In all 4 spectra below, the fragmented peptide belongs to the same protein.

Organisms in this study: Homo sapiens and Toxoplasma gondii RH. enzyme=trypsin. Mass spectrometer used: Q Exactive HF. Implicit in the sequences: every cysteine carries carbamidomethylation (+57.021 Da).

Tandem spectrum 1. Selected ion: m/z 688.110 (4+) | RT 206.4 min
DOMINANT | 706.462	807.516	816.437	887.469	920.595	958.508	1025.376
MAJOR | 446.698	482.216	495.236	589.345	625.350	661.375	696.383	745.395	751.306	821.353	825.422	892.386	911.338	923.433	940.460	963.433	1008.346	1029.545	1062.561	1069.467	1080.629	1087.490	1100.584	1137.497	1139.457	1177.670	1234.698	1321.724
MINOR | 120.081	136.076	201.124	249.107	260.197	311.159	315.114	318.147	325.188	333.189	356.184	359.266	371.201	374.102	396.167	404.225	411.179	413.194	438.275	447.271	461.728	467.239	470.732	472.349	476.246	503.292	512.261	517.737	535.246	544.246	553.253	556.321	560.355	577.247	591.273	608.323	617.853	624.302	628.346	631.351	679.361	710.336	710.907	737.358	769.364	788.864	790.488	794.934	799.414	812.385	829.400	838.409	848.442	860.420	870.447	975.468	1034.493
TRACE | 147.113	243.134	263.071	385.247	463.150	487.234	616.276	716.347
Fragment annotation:
y1	147.113
y2	260.197
y3	359.266
y4	472.349
y6	706.462
y7	807.516
y8	920.595
y9	1080.629
y10	1177.670
y10 2+	589.345
y11	1234.698
y11 2+	617.853
y12	1321.724
y12 2+	661.375
y13 2+	710.907
b3	413.194
b4	512.261
b5	625.350
b6	696.383
b7	825.422
b8	940.460
b8 2+	470.732
b9	1087.490
b9 2+	544.246
y7-NH3	790.488
b3-NH3	396.167
b4-NH3	495.236
b5-NH3	608.323
b6-NH3	679.361
b8-NH3	923.433
b8-H2O 2+	461.728
b9-H2O	1069.467
b9-H2O 2+	535.246
b17-NH3 2+	963.433
int. LE	243.134
int. DM[+15.9949]	263.071
int. GPC	315.114
int. PHIV	447.271
int. AEDM[+15.9949]	463.150
int. PHIVL	560.355
immonium F	120.081
Putative peptide: QHFVLAEDM[+15.9949]LEVSGPCLTPHIVLK
Assignment confidence: very strong
Could also be: n/a
Probably co-isolated: VTLGLPVGALINCCDNSGAK/3 at m/z 687.02, with b2 201.124, y5 476.246, y6 591.273, y7 751.306, y8 911.338, y9 1025.376

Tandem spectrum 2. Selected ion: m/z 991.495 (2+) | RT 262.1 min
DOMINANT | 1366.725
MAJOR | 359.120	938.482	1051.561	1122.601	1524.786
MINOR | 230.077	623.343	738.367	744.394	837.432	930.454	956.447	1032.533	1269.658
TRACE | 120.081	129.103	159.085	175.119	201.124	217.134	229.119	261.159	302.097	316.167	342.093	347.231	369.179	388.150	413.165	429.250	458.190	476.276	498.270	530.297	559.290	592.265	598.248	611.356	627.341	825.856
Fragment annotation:
y3	347.231
y4	476.276
y5	623.343
y6	738.367
y7	837.432
y8	938.482
y9	1051.561
y10	1122.601
y11	1269.658
y12	1366.725
y14	1524.786
b2	230.077
b3	359.120
b4	458.190
y1-H2O	129.103
b3-NH3	342.093
b6-H2O	598.248
int. TV	201.124
int. EV	229.119
int. PFA	316.167
int. PFAI	429.250
int. PFAIT	530.297
immonium F	120.081
Putative peptide: NDEVGTPFAITVDFESLK
Assignment confidence: very strong
Could also be: n/a

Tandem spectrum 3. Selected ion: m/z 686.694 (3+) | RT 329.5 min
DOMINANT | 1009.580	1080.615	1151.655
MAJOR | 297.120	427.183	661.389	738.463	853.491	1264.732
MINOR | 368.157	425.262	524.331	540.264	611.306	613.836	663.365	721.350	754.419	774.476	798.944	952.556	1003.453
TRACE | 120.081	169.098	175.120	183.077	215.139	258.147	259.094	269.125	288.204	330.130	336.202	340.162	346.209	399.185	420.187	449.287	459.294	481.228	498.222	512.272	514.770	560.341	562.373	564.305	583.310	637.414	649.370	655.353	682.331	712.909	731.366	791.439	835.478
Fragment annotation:
y1	175.120
y2	288.204
y3	425.262
y4	524.331
y5	637.414
y6	738.463
y7	853.491
y8	952.556
y9	1009.580
y10	1080.615
y11	1151.655
y12	1264.732
b2	183.077
b3	297.120
b4	368.157
y7-H2O	835.478
a3	269.125
a4	340.162
int. AP	169.098
int. TL	215.139
int. EE	259.094
int. AEE	330.130
int. PAEE	427.183
int. PAEEI	540.264
int. PAEEIA	611.306
Putative peptide: [-17.0265]-QANAPAEEIAAGVDTLVHLR
Assignment confidence: very strong
Could also be: n/a
Probably co-isolated: VVHLLNDQHLGVVTAATSLITTLAQK/4 at m/z 686.40, with b3 336.202, y3 346.209, b4 449.287, y4 459.294, y5 560.341, b5 562.373, y6 661.389, y7 774.476, b7 791.439

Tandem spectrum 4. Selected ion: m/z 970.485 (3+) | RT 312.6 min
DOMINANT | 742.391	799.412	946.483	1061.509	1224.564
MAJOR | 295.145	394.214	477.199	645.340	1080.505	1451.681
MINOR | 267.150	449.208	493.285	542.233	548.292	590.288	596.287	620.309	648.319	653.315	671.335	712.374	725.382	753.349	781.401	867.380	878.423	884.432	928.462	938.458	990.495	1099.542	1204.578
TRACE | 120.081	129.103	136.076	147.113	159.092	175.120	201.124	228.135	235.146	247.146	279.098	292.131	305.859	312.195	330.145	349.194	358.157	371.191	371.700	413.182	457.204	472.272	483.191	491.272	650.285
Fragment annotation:
y1	147.113
y4	491.272
y5	548.292
y6	645.340
y7	742.391
y7 2+	371.700
y8	799.412
y9	946.483
y10	1061.509
y11	1224.564
b2	295.145
b3	394.214
b4	493.285
y1-H2O	129.103
a2	267.150
int. GGL	228.135
int. FV	247.146
int. YD	279.098
int. PSYE	477.199
int. YDFG	483.191
int. PPGCAL	596.287
int. PSYEIY	753.349
immonium F	120.081
immonium Y	136.076
Putative peptide: FFVVPSYEIYGGVGGLYDFGPPGCALK
Assignment confidence: very strong
Could also be: n/a

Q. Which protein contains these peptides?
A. glycine--tRNA ligase (BN1205_077460, B9QBW5, Toxoplasma gondii).

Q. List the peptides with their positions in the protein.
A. QANAPAEEIAAGVDTLVHLR (96-115), FFVVPSYEIYGGVGGLYDFGPPGCALK (147-173), QHFVLAEDMLEVSGPCLTPHIVLK (182-205), NDEVGTPFAITVDFESLK (703-720).

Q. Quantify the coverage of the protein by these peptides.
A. 12% of the protein: 89 of 771 residues.